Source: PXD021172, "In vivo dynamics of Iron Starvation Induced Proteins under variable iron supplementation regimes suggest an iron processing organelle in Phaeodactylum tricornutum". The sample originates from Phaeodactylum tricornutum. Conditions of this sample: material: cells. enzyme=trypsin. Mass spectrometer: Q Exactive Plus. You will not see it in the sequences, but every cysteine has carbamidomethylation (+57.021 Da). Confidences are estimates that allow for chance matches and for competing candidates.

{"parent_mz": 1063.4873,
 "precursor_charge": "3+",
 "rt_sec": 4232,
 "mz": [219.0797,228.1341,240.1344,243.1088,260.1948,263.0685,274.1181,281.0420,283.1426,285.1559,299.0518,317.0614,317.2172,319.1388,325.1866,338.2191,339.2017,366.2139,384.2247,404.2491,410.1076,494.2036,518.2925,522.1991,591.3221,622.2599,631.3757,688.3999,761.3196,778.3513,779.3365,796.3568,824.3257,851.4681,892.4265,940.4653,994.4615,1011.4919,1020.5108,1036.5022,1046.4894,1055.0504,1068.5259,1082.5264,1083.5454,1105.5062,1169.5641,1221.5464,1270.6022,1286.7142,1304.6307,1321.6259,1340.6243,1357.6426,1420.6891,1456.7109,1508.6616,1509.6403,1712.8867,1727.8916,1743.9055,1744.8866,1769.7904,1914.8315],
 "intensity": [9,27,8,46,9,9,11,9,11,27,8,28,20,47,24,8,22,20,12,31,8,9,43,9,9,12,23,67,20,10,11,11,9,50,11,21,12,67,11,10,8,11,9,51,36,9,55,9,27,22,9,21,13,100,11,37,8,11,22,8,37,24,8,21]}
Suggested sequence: GNFYGTGVLDVM(ox)DM(ox)SLVSTSACYGLNSGLK
Chance of being right: 0.99
Alternatives: n/a
PTMs: oxidation on M12 and oxidation on M14; Elemental formula: C136H214N34O48S3; Backbone bonds with an ion: 14 of 29; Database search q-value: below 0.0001; Neutral mass: 3187.440 Da
What each peak is: {"260.1948": "y2", "317.2172": "y3", "404.2491": "y4", "518.2925": "y5", "631.3757": "y6", "688.3999": "y7", "851.4681": "y8", "1011.4919": "y9", "1082.5264": "y10", "1169.5641": "y11", "1357.6426": "y13", "1456.7109": "y14", "319.1388": "b3", "796.3568": "b8", "994.4615": "y9-NH3", "1340.6243": "y13-NH3", "522.1991": "b5-NH3", "622.2599": "b6-H2O", "778.3513": "b8-H2O", "779.3365": "b8-NH3", "892.4265": "b9-NH3", "228.1341": "LN internal", "263.0685": "M(ox)D internal", "285.1559": "GLN internal", "410.1076": "M(ox)DM(ox) internal", "494.2036": "CYGL internal"}